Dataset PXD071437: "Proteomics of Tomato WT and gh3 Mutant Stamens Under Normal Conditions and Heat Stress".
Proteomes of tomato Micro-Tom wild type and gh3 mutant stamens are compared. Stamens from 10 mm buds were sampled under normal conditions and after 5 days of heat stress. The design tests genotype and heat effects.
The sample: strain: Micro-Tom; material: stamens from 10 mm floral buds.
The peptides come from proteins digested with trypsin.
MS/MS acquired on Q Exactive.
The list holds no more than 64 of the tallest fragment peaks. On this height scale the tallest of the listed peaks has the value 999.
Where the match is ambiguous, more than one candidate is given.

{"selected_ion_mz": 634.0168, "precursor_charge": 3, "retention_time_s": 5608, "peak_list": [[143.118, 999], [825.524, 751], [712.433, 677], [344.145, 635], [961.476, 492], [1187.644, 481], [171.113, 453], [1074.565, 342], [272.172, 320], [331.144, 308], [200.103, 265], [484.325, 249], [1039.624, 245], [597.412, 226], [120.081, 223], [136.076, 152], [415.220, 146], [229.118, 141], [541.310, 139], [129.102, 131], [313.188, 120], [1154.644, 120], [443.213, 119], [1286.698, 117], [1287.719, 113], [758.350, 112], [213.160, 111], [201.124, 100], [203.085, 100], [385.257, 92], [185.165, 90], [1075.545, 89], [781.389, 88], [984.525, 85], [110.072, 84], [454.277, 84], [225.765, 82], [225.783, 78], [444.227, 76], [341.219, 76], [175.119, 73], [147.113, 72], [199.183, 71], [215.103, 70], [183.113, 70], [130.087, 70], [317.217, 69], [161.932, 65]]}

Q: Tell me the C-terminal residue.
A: Lysine [K].

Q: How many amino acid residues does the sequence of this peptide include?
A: It contains 17 residues.

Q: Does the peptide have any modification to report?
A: No modifications to list.

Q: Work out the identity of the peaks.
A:
| m/z | ion |
|---|---|
| 143.118 | a2 |
| 961.476 | y8 |
| 1187.644 | y10 |
| 171.113 | b2 |
| 1074.565 | y9 |
| 331.144 | int MAQ |
| 136.076 | immonium Y |
| 541.310 | y5 |
| 129.102 | y1-H2O |
| 313.188 | int AQL |
| 1286.698 | y11 |
| 781.389 | y7-NH3 |
| 110.072 | immonium H |
| 454.277 | y4 |
| 444.227 | int MAQL |
| 341.219 | int QLV |
| 147.113 | y1 |
| 130.087 | y1-NH3 |
| 317.217 | y3 |

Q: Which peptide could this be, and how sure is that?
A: AVMAQLVLLYQESHLGK (high)
Probably co-isolated: LDDVIDLVIPR, 2+, precursor 634.37. Ions: y1 175.119, b2 229.118, y2 272.172, b3 344.145, y3 385.257, b4 443.213, y4 484.325, y5 597.412, y6 712.433, y7 825.524, y10 1154.644